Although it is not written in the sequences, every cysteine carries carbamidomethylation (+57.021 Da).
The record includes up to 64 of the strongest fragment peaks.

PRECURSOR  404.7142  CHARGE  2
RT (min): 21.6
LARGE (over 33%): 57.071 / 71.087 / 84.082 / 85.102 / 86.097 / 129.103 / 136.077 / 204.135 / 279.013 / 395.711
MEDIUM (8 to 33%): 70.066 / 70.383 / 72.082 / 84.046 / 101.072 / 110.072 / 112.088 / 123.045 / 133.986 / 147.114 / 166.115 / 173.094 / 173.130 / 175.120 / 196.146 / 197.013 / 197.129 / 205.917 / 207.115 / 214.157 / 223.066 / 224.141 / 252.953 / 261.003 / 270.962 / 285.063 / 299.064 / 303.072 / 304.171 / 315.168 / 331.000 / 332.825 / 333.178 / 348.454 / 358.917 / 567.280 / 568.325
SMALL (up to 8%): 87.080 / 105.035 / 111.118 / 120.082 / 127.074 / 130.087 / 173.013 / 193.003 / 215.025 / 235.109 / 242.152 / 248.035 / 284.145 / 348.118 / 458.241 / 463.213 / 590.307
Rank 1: QLYAEGK
Est. probability: 85%
Chemical formula: C36H57N9O12 | Theoretical neutral mass: 807.4127 Da | Mass error: +1.5 ppm | Observed mass: 807.414 Da
Ions assigned: 84.046: Imm-E-H2O, 84.082: Imm-K-NH3, 86.097: Imm-L/I, 101.072: a_1+, 129.103: y_1-H2O+, 130.087: y_1-NH3+, 136.077: Imm-Y, 147.114: y_1+, 204.135: y_2+, 214.157: a_2+, 224.141: b_2-H2O+, 242.152: b_2+, 284.145: y_5++, 315.168: y_3-H2O+, 333.178: y_3+, 395.711: precursor-H2O++, 458.241: b_4-H2O+, 567.280: y_5+

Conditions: Proteolysis: trypsin. The instrument was Q Exactive.